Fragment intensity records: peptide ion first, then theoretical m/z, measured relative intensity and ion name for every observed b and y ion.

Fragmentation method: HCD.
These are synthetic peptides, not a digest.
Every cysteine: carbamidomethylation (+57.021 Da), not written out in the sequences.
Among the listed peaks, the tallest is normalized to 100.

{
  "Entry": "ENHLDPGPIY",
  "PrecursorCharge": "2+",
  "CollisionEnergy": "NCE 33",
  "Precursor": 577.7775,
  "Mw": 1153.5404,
  "peak_list": {"182.081": [24, "y1"], "295.165": [2, "y2"], "305.135": [1, "b5++"], "353.661": [2, "b6++"], "381.152": [12, "b3"], "382.172": [9, "b7++"], "392.218": [6, "y3"], "430.698": [27, "b8++"], "449.239": [2, "y4"], "487.241": [3, "b9++"], "494.236": [12, "b4"], "546.292": [6, "y5"], "609.263": [35, "b5"], "661.319": [1, "y6"], "706.315": [2, "b6"], "763.337": [100, "b7"], "860.390": [2, "b8"], "973.474": [7, "b9"]}
}

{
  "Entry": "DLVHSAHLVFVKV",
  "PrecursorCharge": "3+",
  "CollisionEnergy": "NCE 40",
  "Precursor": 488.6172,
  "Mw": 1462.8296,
  "peak_list": {"118.086": [29, "y1"], "173.128": [10, "y3++"], "229.118": [53, "b2"], "246.181": [87, "y2"], "312.161": [1, "b6++"], "328.187": [3, "b3"], "345.250": [14, "y3"], "380.690": [100, "b7++"], "437.233": [85, "b8++"], "465.246": [15, "b4"], "486.767": [30, "b9++"], "492.318": [19, "y4"], "552.278": [16, "b5"], "560.301": [5, "b10++"], "568.832": [7, "y10++"], "591.386": [10, "y5"], "623.315": [21, "b6"], "704.471": [4, "y6"], "760.374": [56, "b7"], "841.529": [2, "y7"], "873.458": [17, "b8"], "912.567": [1, "y8"], "972.526": [10, "b9"], "999.599": [4, "y9"], "1119.595": [3, "b10"]}
}

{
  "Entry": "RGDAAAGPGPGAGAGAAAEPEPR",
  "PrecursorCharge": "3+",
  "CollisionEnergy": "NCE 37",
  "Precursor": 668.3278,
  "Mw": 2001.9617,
  "peak_list": {"175.119": [9, "y1"], "249.637": [4, "y4++"], "271.638": [3, "b6++"], "272.172": [95, "y2"], "300.148": [5, "b7++"], "329.157": [11, "b3"], "348.675": [10, "b8++"], "377.186": [27, "b9++"], "400.194": [6, "b4"], "401.214": [2, "y3"], "425.712": [15, "b10++"], "454.223": [45, "b11++"], "471.231": [18, "b5"], "489.741": [22, "b12++"], "498.267": [98, "y4"], "518.252": [28, "b13++"], "542.268": [36, "b6"], "553.771": [8, "b14++"], "582.281": [11, "b15++"], "599.290": [82, "b7"], "617.800": [2, "b16++"], "625.810": [4, "y14++"], "627.310": [19, "y5"], "654.321": [1, "y15++"], "696.342": [4, "b8"], "698.347": [41, "y6"], "702.847": [1, "y16++"], "731.358": [1, "y17++"], "753.358": [100, "b19++"], "753.364": [100, "b9"], "769.384": [44, "y7"], "840.421": [16, "y8"], "897.442": [54, "y9"], "907.438": [19, "b11"], "968.480": [12, "y10"], "978.475": [8, "b12"], "1025.501": [31, "y11"], "1035.497": [10, "b13"], "1096.538": [5, "y12"], "1106.534": [3, "b14"], "1153.560": [7, "y13"], "1163.555": [4, "b15"], "1234.592": [1, "b16"], "1250.612": [4, "y14"], "1305.629": [1, "b17"], "1307.634": [3, "y15"]}
}

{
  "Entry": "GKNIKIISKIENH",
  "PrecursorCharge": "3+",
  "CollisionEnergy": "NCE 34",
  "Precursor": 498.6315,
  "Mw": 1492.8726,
  "peak_list": {"156.077": [100, "y1"], "186.124": [44, "b2"], "256.627": [2, "y4++"], "270.120": [29, "y2"], "271.176": [2, "b5++"], "300.167": [16, "b3"], "320.674": [6, "y5++"], "327.719": [9, "b6++"], "364.190": [10, "y6++"], "384.261": [2, "b7++"], "399.162": [23, "y3"], "413.251": [17, "b4"], "420.732": [6, "y7++"], "427.777": [1, "b8++"], "477.274": [6, "y8++"], "491.824": [3, "b9++"], "512.246": [34, "y4"], "541.346": [24, "b5"], "548.366": [2, "b10++"], "597.864": [5, "y10++"], "612.887": [1, "b11++"], "640.341": [13, "y5"], "654.430": [16, "b6"], "654.885": [19, "y11++"], "669.909": [1, "b12++"], "727.373": [36, "y6"], "767.514": [5, "b7"], "840.457": [21, "y7"], "854.546": [3, "b8"], "953.541": [12, "y8"], "1081.636": [5, "y9"]}
}

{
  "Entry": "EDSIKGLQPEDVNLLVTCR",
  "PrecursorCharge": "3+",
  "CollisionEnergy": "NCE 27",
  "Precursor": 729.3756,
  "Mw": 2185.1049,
  "peak_list": {"175.119": [7, "y1"], "245.077": [5, "b2"], "332.109": [4, "b3"], "335.150": [6, "y2"], "436.197": [46, "y3"], "445.193": [4, "b4"], "535.266": [83, "y4"], "573.288": [2, "b5"], "606.791": [15, "b11++"], "648.350": [100, "y5"], "656.325": [9, "b12++"], "658.337": [45, "y11++"], "713.346": [17, "b13++"], "722.367": [3, "y12++"], "743.393": [14, "b7"], "761.434": [31, "y6"], "769.888": [29, "b14++"], "826.430": [6, "b15++"], "871.452": [52, "b8"], "871.467": [52, "y15++"], "875.477": [55, "y7"], "968.505": [3, "b9"], "971.525": [6, "y17++"], "974.545": [8, "y8"], "1089.572": [17, "y9"], "1097.547": [4, "b10"], "1212.574": [13, "b11"], "1218.615": [3, "y10"], "1311.643": [5, "b12"], "1315.667": [11, "y11"], "1425.686": [4, "b13"]}
}